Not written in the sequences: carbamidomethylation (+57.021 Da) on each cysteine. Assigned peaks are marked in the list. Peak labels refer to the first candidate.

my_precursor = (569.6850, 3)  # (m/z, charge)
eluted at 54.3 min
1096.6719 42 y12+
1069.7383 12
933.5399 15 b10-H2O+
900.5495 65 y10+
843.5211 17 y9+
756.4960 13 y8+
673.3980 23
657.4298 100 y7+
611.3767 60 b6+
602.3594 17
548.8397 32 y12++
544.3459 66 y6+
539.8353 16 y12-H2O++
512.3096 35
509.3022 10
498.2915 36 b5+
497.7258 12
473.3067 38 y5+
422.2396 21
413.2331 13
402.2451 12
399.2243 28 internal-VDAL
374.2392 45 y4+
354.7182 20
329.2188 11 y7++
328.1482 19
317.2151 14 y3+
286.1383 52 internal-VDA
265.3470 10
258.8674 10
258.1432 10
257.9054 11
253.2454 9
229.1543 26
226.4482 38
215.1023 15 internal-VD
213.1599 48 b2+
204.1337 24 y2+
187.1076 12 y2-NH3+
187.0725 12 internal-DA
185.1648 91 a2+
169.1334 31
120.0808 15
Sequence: LVVDALPVGSVLAVGLGK
Certainty: 99%
Alternative assignments: -
Modifications: none
Chemical formula: C79H139N19O22
Monoisotopic mass: 1706.0342 Da
Precursor error: -0.6 ppm
Matched intensity: 71%
Bond coverage: 12 of 17

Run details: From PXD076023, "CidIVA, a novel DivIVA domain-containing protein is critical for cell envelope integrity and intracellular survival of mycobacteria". FLAG immunoprecipitation from cell lysates; reduction with TCEP, alkylation with iodoacetamide, trypsin digestion 16 h at 37 °C, C18 cleanup; LC-MS/MS on Orbitrap, Proteome Discoverer results. Sample conditions: organism: Mycobacterium smegmatis; material: cell lysate immunoprecipitate; treatment: anti-FLAG pull-down; time: 12 h growth. Proteins were digested with trypsin. The measurements used orbitrap as the mass spectrometer and HCD for fragmentation.